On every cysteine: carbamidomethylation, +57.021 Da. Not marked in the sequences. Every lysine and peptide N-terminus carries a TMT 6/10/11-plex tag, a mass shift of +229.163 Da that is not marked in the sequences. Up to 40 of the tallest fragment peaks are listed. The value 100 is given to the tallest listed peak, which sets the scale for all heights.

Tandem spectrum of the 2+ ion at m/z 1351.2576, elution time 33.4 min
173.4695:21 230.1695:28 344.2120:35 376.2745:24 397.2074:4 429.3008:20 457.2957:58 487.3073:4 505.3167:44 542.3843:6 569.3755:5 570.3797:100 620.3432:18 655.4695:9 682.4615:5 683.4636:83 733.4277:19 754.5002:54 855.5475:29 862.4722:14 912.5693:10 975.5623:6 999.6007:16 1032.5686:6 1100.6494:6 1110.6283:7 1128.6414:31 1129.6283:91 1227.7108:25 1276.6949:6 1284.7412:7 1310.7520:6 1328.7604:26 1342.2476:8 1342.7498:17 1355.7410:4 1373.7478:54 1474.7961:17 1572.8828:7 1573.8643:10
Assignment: NILIATGSEVTPFPGLEIDEK
Assignment confidence: 0.99
Close rivals: none
Calculated monoisotopic mass: 2700.4991 Da
Mass error: +0.6 ppm
Backbone bonds with an ion: 20 of 20
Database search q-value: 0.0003
Stretches of unproven order: none
What each peak is: b3 (570.3797); y8 (1129.6283); b4 (683.4636); b2 (457.2957); y10 (1373.7478); b5 (754.5002); y2 (505.3167); b1 (344.2120); b9 (1128.6414); b6 (855.5475); intact tag (230.1695); b11 (1328.7604); b10 (1227.7108); y1 (376.2745); a2 (429.3008); y4 (733.4277); y3 (620.3432); y11 (1474.7961); prec-NH3++ (1342.7498); b8 (999.6007); y5 (862.4722); y12 (1573.8643); b7 (912.5693); a4 (655.4695); prec-H2O++ (1342.2476); b9-H2O (1110.6283); b13 (1572.8828); a3 (542.3843); a9 (1100.6494); y7 (1032.5686); b11-H2O (1310.7520); y9 (1276.6949); y6 (975.5623); y2-H2O (487.3073); internal-PGLE (397.2074); y10-H2O (1355.7410)

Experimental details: In terms of species, the sample is from Thermochaetoides thermophila. Recorded for this sample: strain: CGMCC 3.17990; material: mycelium; medium: CCM medium; time: 3 days growth; temperature: 30, 50 and 55 °C mixed in one TMT set; fraction: 1. Proteins were cut into peptides with trypsin. Instrument and fragmentation method: Q Exactive Plus, HCD.